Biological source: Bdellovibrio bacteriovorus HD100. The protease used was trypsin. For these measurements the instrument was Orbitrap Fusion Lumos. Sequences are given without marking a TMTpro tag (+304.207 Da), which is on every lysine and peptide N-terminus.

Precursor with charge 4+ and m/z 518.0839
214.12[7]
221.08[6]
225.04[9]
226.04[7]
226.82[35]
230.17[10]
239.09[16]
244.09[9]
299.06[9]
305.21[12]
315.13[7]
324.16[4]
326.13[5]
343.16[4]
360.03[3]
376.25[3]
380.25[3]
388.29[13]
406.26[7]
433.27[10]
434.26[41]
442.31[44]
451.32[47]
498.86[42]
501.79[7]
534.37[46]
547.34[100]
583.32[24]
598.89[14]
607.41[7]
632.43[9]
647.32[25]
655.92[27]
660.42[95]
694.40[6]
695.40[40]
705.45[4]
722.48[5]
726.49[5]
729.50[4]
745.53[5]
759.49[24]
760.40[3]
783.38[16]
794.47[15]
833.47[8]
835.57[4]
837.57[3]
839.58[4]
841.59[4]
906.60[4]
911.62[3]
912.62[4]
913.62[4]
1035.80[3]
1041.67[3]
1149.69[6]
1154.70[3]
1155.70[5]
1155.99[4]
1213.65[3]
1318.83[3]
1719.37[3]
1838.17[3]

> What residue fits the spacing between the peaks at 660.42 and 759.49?
With a residue mass of 99.07, valine (V) matches the gap of 99.07.

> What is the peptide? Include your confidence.
ELIVNEALKK
P(correct): 99%

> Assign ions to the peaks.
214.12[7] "internal VN"
221.08[6] "?"
225.04[9] "?"
226.04[7] "?"
226.82[35] "?"
230.17[10] "?"
239.09[16] "?"
244.09[9] "internal NE"
299.06[9] "?"
305.21[12] "whole tag"
315.13[7] "internal NEA"
324.16[4] "?"
326.13[5] "?"
343.16[4] "internal VNE"
360.03[3] "?"
376.25[3] "?"
380.25[3] "?"
388.29[13] "?"
406.26[7] "a1"
433.27[10] "?"
434.26[41] "b1"
442.31[44] "y2++"
451.32[47] "y1"
498.86[42] "y3++"
501.79[7] "?"
534.37[46] "y4++"
547.34[100] "b2"
583.32[24] "?"
598.89[14] "y5++"
607.41[7] "?"
632.43[9] "a3"
647.32[25] "?"
655.92[27] "y6++"
660.42[95] "b3"
694.40[6] "?"
695.40[40] "?"
705.45[4] "y7++"
722.48[5] "?"
726.49[5] "?"
729.50[4] "?"
745.53[5] "?"
759.49[24] "b4"
760.40[3] "?"
783.38[16] "?"
794.47[15] "?"
833.47[8] "?"
835.57[4] "?"
837.57[3] "?"
839.58[4] "?"
841.59[4] "?"
906.60[4] "?"
911.62[3] "?"
912.62[4] "?"
913.62[4] "?"
1035.80[3] "?"
1041.67[3] "?"
1149.69[6] "?"
1154.70[3] "?"
1155.70[5] "?"
1155.99[4] "?"
1213.65[3] "?"
1318.83[3] "?"
1719.37[3] "?"
1838.17[3] "?"
Apparently also in the isolation window: TAAFVIPVM(+15.99)ER, 3+, precursor 518.63. Ions: 647.32 (y5), 695.40 (b4), 760.40 (y6), 794.47 (b5)